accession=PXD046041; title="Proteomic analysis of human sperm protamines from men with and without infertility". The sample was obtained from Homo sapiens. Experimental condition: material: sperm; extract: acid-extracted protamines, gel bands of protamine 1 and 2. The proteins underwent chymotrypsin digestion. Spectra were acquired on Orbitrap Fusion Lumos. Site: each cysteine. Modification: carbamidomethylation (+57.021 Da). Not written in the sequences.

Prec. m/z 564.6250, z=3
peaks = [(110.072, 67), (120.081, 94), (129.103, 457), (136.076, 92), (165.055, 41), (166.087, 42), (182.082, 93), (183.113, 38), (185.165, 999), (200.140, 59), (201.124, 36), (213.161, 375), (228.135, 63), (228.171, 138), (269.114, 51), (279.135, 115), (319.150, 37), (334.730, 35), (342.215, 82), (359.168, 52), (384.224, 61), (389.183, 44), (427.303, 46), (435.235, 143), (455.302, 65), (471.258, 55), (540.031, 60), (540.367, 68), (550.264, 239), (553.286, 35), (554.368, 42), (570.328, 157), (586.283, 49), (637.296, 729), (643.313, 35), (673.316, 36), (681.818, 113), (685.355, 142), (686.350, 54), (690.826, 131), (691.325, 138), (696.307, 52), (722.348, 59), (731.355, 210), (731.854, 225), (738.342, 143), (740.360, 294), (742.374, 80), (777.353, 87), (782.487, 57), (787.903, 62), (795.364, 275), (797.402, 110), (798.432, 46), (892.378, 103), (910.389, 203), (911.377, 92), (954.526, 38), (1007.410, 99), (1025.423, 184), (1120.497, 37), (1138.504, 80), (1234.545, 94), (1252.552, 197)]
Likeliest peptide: VIVKNIDDGTSDRPY - almost certain, 99%
Mods: none
Calculated monoisotopic mass: 1690.8526 Da
Mass error: +0.3 ppm
Share of listed intensity explained: 75%
Taxon: Homo sapiens
Neutral mass: 1690.853 Da
Peptide ends: one end was not made by the enzyme
Peaks accounted for:
m/z 136.076: immonium Y
m/z 182.082: y1
m/z 185.165: a2
m/z 200.140: NI-CO internal
m/z 213.161: b2
m/z 228.135: NI internal
m/z 228.171: VK internal
m/z 279.135: y2
m/z 319.150: y5(2+)
m/z 342.215: VKN internal
m/z 359.168: SDR internal
m/z 389.183: y7-H2O(2+)
m/z 435.235: y3
m/z 455.302: IVKN internal
m/z 471.258: KNID internal
m/z 550.264: y4
m/z 554.368: b5
m/z 637.296: y5
m/z 681.818: y12-H2O(2+)
m/z 690.826: y12(2+)
m/z 691.325: y12(2+) M+1
m/z 731.355: y13-H2O(2+)
m/z 731.854: y13-NH3(2+)
m/z 738.342: y6
m/z 740.360: y13(2+)
m/z 777.353: y7-H2O
m/z 782.487: b7
m/z 787.903: y14-H2O(2+)
m/z 795.364: y7
m/z 892.378: y8-H2O
m/z 910.389: y8
m/z 954.526: b9
m/z 1007.410: y9-H2O
m/z 1025.423: y9
m/z 1120.497: y10-H2O
m/z 1138.504: y10
m/z 1234.545: y11-H2O
m/z 1252.552: y11